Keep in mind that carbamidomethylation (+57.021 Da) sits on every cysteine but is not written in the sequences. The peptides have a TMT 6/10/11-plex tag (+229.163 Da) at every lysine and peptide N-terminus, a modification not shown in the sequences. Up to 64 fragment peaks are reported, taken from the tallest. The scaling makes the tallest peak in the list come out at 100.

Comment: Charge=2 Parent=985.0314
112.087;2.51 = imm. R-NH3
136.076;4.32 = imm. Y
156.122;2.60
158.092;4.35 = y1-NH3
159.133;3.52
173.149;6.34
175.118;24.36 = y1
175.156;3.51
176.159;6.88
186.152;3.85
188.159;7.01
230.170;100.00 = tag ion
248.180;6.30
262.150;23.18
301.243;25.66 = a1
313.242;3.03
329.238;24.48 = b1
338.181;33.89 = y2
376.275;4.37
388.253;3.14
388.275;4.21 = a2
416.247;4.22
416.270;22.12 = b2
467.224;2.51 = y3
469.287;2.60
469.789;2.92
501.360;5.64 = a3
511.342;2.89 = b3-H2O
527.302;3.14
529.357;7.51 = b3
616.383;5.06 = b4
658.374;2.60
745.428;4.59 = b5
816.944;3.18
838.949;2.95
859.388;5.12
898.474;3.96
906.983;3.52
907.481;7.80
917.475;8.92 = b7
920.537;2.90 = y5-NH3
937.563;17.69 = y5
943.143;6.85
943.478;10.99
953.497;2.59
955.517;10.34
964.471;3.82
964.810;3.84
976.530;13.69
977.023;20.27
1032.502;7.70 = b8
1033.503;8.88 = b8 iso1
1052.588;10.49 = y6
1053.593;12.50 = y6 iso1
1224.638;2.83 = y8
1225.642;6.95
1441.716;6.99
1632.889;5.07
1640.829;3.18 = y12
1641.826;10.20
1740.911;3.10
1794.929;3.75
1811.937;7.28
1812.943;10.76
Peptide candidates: {"VSISEGDDKIEYR": "99%"}
Elemental formula: C80[13C]8H143N19[15N]2O29
Calculated mass: 1968.0570 Da
Intensity explained: 59%
Cleavages seen: 10 of 12
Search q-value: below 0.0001
Protein: rRNA 2'-O-methyltransferase fibrillarin (Fbl, P35550)
Residues: 129-141
Protein's organism: Mus musculus

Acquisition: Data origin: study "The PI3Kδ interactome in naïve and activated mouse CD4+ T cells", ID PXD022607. The sample material stems from Mus musculus. For digestion, trypsin was used. How were the spectra acquired? On Q Exactive Plus, using HCD.